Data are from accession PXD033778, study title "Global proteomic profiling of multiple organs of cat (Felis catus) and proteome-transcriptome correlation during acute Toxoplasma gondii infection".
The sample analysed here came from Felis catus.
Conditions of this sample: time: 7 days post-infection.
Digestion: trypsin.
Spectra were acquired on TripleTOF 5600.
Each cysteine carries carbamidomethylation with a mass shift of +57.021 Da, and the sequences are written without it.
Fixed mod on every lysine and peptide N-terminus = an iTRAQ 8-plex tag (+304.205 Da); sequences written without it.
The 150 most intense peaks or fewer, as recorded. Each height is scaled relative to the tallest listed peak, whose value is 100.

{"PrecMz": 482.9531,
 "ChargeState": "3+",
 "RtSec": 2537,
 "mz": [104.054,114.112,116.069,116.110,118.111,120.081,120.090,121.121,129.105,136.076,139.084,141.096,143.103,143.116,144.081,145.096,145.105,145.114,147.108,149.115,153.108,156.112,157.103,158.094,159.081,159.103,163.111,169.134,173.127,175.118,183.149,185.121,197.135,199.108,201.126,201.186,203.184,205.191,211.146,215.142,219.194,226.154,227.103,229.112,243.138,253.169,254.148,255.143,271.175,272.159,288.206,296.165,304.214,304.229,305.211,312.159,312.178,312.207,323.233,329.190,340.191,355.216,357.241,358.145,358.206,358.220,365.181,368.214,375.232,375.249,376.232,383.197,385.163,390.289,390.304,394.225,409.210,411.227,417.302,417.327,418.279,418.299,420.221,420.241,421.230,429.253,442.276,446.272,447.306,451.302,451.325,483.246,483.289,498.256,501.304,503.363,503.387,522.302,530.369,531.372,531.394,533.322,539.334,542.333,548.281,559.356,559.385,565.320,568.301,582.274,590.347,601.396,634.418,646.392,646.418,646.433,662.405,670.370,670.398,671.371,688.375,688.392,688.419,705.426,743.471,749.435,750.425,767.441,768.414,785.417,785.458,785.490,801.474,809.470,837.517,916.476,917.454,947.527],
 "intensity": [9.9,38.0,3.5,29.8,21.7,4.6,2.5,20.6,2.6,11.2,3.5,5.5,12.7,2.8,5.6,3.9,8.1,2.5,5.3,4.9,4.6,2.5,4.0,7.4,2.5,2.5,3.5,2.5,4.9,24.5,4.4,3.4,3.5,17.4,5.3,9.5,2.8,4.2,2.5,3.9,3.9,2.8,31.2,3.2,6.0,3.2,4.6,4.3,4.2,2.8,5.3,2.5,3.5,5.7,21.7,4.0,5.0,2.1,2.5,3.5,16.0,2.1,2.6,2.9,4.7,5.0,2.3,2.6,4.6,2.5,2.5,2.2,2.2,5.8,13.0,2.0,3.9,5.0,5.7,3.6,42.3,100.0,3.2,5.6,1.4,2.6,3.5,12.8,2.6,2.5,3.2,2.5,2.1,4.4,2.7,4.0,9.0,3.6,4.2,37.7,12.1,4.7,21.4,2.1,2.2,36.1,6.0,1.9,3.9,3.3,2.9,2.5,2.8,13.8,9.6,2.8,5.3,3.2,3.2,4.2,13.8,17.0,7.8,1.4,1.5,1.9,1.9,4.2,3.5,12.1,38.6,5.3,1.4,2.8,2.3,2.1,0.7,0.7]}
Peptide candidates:
1. ILMPELASLR (99%)
Mass error: -14.4 ppm | Explained intensity: 53% | Residues whose order the peaks leave open: none
Annotated peaks:
immonium M	104.054
reporter ion	114.112
reporter ion	116.110
reporter ion	118.111
reporter ion	121.121
y1-NH3	158.094
y1	175.118
internal-PE-CO	199.108
internal-PE	227.103
internal-LAS-H2O	254.148
y2-NH3	271.175
internal-LAS	272.159
y2	288.206
intact tag	305.211
internal-MPE	358.145
y3-NH3	358.206
y3	375.232
y3 iso1	376.232
a1	390.304
internal-PELA	411.227
b1	418.299
y4-NH3	429.253
y4	446.272
internal-PELAS	498.256
a2	503.387
b2	531.372
y5-NH3	542.333
y5	559.356
a3	634.418
y6-H2O	670.398
y6-NH3	671.371
y6	688.392
y7-H2O	767.441
y7-NH3	768.414
y7	785.458
y8	916.476